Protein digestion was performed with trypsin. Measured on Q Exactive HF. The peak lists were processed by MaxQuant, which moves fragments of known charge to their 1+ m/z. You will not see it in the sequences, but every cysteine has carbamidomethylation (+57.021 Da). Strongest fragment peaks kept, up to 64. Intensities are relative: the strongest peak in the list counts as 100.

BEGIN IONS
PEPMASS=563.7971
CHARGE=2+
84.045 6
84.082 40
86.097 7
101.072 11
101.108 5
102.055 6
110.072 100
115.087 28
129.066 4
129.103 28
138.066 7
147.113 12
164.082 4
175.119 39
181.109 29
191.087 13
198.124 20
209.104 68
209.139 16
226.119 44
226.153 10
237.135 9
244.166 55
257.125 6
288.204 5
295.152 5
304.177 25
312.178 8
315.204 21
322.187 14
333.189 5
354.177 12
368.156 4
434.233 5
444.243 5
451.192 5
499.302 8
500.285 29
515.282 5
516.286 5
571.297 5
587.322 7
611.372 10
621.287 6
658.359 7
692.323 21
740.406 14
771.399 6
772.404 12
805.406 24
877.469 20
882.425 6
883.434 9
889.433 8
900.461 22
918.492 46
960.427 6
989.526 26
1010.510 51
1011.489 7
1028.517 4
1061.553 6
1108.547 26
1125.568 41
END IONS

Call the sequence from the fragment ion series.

At charge 2+, a precursor m/z of 563.7971 gives a neutral mass of 1125.580 Da.

y series, read from the C-terminus, beginning at water plus a proton (19.018):
y1 175.119: +156.101 = R
y2 312.178: +137.059 = H
y? 621.287: +309.109 = a stretch of undetermined residues
y? 692.323: +71.036 = A
y? 805.406: +113.083 = L/I
y? 918.492: +113.086 = L/I
y? 989.526: +71.034 = A
From the end of the y ladder to the whole peptide (MH+): 137.06 = H

b ions: N-terminus first, starting mass one proton (1.007):
b2 209.104: +208.097 = possibly A + H
b3 322.187: +113.083 = L/I

Combined: HALLA(309.109 Da)HR. These steps give only the mass of each gap. L = Leu or Ile.

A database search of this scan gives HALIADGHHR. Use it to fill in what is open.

309.109 Da is DGH, whose residues add up to 309.107.
Peptide mass: 1125.579 Da (calculated).

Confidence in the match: 0.99
Assignments: 175.119 = y1, 312.178 = y2, 621.287 = y5, 692.323 = y6, 805.406 = y7, 918.492 = y8, 989.526 = y9, 209.104 = b2, 322.187 = b3, 295.152 = y2-NH3, 304.177 = b3-H2O, 181.109 = a2, 86.097 = immonium L/I, 110.072 = immonium H